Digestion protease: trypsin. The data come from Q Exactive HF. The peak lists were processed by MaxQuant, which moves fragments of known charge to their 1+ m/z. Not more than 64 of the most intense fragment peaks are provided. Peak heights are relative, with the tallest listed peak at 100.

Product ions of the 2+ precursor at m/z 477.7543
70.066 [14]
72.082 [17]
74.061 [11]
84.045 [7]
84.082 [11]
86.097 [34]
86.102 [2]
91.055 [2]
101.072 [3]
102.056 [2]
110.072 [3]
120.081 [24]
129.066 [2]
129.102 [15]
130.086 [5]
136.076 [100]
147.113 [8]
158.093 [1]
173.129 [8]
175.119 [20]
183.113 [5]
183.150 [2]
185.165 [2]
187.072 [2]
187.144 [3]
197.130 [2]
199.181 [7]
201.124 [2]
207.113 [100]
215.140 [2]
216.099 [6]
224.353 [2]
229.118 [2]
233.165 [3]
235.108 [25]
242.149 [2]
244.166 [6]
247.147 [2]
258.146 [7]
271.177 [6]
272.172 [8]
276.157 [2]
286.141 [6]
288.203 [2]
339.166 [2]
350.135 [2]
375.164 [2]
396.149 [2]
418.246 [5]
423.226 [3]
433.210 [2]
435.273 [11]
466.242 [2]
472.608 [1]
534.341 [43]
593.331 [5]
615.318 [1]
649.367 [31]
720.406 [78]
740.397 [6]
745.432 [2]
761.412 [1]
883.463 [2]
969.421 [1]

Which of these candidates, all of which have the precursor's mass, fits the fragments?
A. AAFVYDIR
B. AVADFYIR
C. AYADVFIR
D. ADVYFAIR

Answer: C (AYADVFIR). Tally of matched b and y ions: 3 for A, 4 for B, 8 for C and 5 for D.

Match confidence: 99%
Interpreted peaks:
- imm(V), 72.082
- imm(L/I), 86.097
- imm(F), 120.081
- imm(Y), 136.076
- y1-17, 158.093
- y1, 175.119
- int. AD, 187.072
- a2, 207.113
- b2, 235.108
- int. VF, 247.147
- y2-17, 271.177
- int. ADV, 286.141
- y2, 288.203
- int. YAD, 350.135
- y3-17, 418.246
- int. ADVF, 433.210
- y3, 435.273
- y4, 534.341
- y5, 649.367
- y6, 720.406
- y7, 883.463